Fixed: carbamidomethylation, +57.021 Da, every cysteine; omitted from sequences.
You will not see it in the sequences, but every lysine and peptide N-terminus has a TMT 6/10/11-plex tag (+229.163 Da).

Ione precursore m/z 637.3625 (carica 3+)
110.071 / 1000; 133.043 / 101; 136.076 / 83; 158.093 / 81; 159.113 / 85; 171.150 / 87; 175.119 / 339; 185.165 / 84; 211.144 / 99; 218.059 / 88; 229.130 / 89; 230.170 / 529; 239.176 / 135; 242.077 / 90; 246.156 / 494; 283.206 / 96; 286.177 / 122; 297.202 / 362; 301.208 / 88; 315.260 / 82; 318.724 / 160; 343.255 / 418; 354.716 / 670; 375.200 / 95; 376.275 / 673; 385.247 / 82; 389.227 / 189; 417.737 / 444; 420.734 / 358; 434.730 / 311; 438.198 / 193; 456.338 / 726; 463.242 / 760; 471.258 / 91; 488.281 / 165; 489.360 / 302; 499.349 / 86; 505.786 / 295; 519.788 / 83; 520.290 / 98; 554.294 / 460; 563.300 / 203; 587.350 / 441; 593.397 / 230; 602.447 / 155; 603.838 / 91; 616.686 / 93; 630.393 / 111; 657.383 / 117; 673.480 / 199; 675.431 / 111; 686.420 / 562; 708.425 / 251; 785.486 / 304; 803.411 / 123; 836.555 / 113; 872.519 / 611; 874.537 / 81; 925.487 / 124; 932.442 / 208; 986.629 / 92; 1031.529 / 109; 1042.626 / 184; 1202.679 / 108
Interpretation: LLHDCGLSVVVLEAR (confidence 99%)
Mods: only the fixed ones
Theoretical neutral mass: 1909.0658 Da
Mass error: -0.1 ppm
Matched intensity: 65%
Cleavages seen: 14 of 14
From protein: Amine oxidase [flavin-containing] B (Maob, P19643)
Organism: Rattus norvegicus
Neutral mass: 1909.066 Da
Residues whose order the peaks leave open: none
Explained peaks: imm. H at 110.071; imm. C(cam) at 133.043; y1-NH3 at 158.093; y1 at 175.119; int CG at 218.059; y2-NH3 at 229.130; tag ion at 230.170; y2 at 246.156; int SVV at 286.177; b3(2+) at 297.202; a1 at 315.260; b1 at 343.255; b4(2+) at 354.716; y3 at 375.200; int SVVV at 385.247; b5(2+) at 434.730; b2 at 456.338; b6(2+) at 463.242; y4-NH3 at 471.258; y4 at 488.281; b7(2+) at 519.788; b7(2+) 13C at 520.290; b8-H2O(2+) at 554.294; b8(2+) at 563.300; y5 at 587.350; b3 at 593.397; y6 at 686.420; b4 at 708.425; y7 at 785.486; y8 at 872.519; y10 at 1042.626

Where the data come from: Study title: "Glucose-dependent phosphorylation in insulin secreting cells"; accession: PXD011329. In terms of species, the sample is from Rattus norvegicus. Sample conditions: strain: INS-1E; material: cell lysate; medium: Krebs-Ringer bicarbonate HEPES buffer; multiplexed conditions: high glucose 16.7 mM and low glucose 2.5 mM at 5, 30 and 60 min. Digestion: trypsin. Spectra from LTQ Orbitrap Elite.